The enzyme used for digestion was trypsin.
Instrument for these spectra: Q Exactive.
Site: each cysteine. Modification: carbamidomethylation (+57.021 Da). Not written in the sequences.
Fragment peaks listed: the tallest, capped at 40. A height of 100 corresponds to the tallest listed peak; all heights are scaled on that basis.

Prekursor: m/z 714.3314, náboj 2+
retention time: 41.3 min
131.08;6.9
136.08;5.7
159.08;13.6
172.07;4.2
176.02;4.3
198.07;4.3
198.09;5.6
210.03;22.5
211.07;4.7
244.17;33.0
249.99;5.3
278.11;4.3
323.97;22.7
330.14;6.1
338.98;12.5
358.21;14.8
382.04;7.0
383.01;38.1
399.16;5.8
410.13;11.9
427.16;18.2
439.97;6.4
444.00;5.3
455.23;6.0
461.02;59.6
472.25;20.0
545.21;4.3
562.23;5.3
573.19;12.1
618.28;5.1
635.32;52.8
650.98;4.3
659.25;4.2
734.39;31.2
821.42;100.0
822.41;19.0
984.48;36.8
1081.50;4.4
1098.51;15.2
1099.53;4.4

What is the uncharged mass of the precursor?
That works out to 1426.648 Da: (m/z − 1.00728) × 2.

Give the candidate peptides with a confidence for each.
ASGNNYSVYNNPK
Confidence: 99%
Alternative assignments: -

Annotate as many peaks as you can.
821.42 [y7]; 635.32 [y5]; 984.48 [y8]; 244.17 [y2]; 734.39 [y6]; 472.25 [y4]; 427.16 [b5-NH3]; 358.21 [y3]; 159.08 [b2]; 131.08 [a2]; 330.14 [b4]; 455.23 [y4-NH3]; 136.08 [Imm-Y]; 198.09 [b3-H2O]; 1081.50 [y9-NH3]; 278.11 [internal-NY]; 172.07 [internal-GN]